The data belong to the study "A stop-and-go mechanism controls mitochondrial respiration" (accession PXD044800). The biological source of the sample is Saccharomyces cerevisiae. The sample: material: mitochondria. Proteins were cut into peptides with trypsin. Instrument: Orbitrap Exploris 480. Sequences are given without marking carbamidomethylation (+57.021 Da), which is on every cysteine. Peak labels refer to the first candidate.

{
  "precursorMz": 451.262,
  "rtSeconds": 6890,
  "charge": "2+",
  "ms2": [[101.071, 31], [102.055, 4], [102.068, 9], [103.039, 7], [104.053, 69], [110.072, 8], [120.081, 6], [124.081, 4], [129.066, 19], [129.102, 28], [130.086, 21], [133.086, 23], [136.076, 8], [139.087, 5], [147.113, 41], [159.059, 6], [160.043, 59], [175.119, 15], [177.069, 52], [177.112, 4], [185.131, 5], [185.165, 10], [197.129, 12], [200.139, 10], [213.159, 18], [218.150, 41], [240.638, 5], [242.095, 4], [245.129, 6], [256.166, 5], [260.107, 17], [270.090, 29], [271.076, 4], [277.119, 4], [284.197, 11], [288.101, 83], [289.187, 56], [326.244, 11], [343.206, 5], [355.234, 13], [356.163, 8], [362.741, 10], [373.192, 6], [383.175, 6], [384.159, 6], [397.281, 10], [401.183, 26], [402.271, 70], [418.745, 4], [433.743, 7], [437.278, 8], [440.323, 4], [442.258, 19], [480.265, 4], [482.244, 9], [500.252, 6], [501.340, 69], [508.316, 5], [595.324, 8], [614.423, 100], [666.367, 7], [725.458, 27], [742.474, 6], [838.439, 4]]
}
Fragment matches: y1 (147.113); y2 (218.150); y3 (289.187); y4 (402.271); y5 (501.340); y6 (614.423); b1 (160.043); b2 (288.101); b3 (401.183); b4 (500.252); y1-H2O (129.102); y1-NH3 (130.086); y2-H2O (200.139); y7-NH3 (725.458); b2-H2O (270.090); b2-NH3 (271.076); b3-H2O (383.175); b3-NH3 (384.159); b4-H2O (482.244); b5-H2O (595.324); b6-H2O (666.367); a2 (260.107); a3 (373.192); precursor-H2O^2 (442.258); internal LV-CO (185.165); internal LV (213.159); internal LAA (256.166); internal VLA (284.197); internal LVL (326.244); internal VLAA (355.234); internal LVLA (397.281); imm. Q (101.071); imm. M (104.053)
Proposed sequence: [+27.9949]-MQLVLAAK, probability 55%